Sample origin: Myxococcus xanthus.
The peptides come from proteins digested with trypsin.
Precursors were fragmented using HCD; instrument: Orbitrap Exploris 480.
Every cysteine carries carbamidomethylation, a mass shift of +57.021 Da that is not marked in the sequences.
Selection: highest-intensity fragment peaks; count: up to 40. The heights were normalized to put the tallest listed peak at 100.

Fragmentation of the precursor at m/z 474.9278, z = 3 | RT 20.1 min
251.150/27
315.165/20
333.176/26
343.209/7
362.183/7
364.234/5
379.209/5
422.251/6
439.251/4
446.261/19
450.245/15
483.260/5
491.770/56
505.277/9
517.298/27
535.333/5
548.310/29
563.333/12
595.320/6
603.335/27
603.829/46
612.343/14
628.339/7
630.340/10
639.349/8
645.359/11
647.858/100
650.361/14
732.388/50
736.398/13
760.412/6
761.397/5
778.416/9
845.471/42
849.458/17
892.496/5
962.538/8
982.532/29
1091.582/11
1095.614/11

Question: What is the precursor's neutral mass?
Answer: Taking the proton mass 1.00728 off the m/z and then multiplying by 3 gives 1421.762 Da.

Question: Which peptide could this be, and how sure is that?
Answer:
  GAAQLHLSQALEGK [99%]

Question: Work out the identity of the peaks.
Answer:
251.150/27 LH internal
315.165/20 y3-H2O
333.176/26 y3
343.209/7 unknown
362.183/7 unknown
364.234/5 LHL internal
379.209/5 QLH internal
422.251/6 unknown
439.251/4 unknown
446.261/19 y4
450.245/15 AQLH internal
483.260/5 y9-NH3++
491.770/56 y9++
505.277/9 unknown
517.298/27 y5
535.333/5 unknown
548.310/29 y10++
563.333/12 unknown
595.320/6 unknown
603.335/27 y11-H2O++
603.829/46 y11-NH3++
612.343/14 y11++
628.339/7 unknown
630.340/10 unknown
639.349/8 y12-NH3++
645.359/11 y6
647.858/100 y12++
650.361/14 unknown
732.388/50 y7
736.398/13 unknown
760.412/6 b8-H2O
761.397/5 b8-NH3
778.416/9 b8
845.471/42 y8
849.458/17 unknown
892.496/5 unknown
962.538/8 unknown
982.532/29 y9
1091.582/11 unknown
1095.614/11 y10